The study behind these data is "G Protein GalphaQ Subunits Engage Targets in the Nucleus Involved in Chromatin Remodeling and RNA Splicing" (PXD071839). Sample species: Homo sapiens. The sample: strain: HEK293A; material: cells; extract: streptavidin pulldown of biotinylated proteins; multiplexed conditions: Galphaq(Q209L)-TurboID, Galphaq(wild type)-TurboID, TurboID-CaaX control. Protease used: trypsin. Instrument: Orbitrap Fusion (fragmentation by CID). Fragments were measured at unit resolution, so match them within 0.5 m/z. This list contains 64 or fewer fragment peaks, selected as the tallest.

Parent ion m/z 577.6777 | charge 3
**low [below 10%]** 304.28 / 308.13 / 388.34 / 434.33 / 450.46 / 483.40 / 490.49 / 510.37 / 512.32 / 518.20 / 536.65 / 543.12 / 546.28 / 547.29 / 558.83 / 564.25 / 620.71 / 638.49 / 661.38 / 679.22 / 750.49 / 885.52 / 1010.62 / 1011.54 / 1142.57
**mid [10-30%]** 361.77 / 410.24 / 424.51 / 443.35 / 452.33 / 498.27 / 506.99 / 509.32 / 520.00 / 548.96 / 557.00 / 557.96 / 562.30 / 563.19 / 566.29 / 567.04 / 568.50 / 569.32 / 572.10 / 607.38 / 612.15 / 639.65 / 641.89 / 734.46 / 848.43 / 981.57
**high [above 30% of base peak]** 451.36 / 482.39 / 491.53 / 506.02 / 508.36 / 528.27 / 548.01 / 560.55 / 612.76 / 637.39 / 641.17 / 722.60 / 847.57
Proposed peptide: [TMTpro]-VAEYTILEGK[TMTpro] [very high, 99%]
Modifications: a TMTpro tag on the N-terminus and a TMTpro tag on K10 | Elemental formula: C67[13C]14H133N13[15N]4O23 | Calculated mass: 1730.0111 Da | Precursor error: +0.1 ppm | Explained intensity: 39% | Bond coverage: 4 of 9 | Organism: Homo sapiens
Marked peaks: b7++ 548.01; y1 451.36; b9++ 641.17; y2 508.36; b8++ 612.76; b6++ 491.53; y3 637.39; y2 iso1 509.32; y1 iso1 452.33; b6 981.57; y1-NH3 434.33; y3 iso1 638.49; y4 750.49